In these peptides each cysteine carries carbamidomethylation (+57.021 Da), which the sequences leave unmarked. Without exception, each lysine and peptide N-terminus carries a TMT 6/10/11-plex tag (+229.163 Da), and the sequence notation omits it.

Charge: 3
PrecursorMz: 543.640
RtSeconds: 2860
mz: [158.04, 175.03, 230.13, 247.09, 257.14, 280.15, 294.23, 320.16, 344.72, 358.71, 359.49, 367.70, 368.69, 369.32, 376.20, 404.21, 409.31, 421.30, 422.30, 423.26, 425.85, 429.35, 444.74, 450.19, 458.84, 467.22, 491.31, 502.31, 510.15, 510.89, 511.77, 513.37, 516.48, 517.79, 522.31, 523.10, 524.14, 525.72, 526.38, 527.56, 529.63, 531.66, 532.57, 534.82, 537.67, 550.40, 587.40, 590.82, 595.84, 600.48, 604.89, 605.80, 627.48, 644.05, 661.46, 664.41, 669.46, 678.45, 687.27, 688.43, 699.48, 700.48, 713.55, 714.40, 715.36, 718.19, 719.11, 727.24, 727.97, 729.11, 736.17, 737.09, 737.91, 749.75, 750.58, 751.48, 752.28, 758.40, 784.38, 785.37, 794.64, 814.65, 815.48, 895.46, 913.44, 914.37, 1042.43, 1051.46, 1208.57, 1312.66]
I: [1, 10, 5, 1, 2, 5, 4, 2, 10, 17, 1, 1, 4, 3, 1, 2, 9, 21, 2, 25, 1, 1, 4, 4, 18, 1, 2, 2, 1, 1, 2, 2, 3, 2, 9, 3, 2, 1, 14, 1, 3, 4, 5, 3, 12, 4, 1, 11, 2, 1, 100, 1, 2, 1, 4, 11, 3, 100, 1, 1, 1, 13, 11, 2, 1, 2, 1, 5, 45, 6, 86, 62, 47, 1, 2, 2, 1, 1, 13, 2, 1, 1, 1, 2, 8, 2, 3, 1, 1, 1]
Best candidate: KEEAYEFVR (very high)
Mods: only the fixed ones; Monoisotopic mass: 1627.8976 Da; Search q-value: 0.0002; Protein: N-alpha-acetyltransferase 16, NatA auxiliary subunit (NAA16, Q6N069); Protein's organism: Homo sapiens; Neutral mass: 1627.898 Da; Order not shown by the fragments: none
Ions assigned: 604.89: b6^2 | 678.45: b7^2 | 727.97: b8^2 | 423.26: b3^2 | 421.30: y3 | 458.84: b4^2 | 358.71: b2^2 | 784.38: y6 | 537.67: p-H2O^3 | 713.55: y5 | 175.03: y1 | 913.44: y7 | 294.23: b1^2 | 550.40: y4 | 1042.43: y8 | 669.46: b7-H2O^2 | 257.14: y2-NH3 | 404.21: y3-NH3 | 914.37: y7 M+1 | 785.37: y6 M+1 | 714.40: y5 M+1 | 422.30: y3 M+1

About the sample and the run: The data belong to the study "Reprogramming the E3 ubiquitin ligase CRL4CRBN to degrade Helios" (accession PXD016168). Sample origin: Homo sapiens. Conditions of this sample: run type: fraction series; strain: Jurkat; material: cells; health: T-cell acute lymphoblastic leukemia cell line; time: 4 hours; tmt channels: vehicle (DMSO) x3, ALV1 1 µM, ALV2 1 µM; fraction: 4. Proteins were subjected to digestion with trypsin. The measurements used Orbitrap Fusion Lumos as the mass spectrometer and CID for fragmentation. Low-resolution MS/MS; allow 0.5 m/z on fragment masses.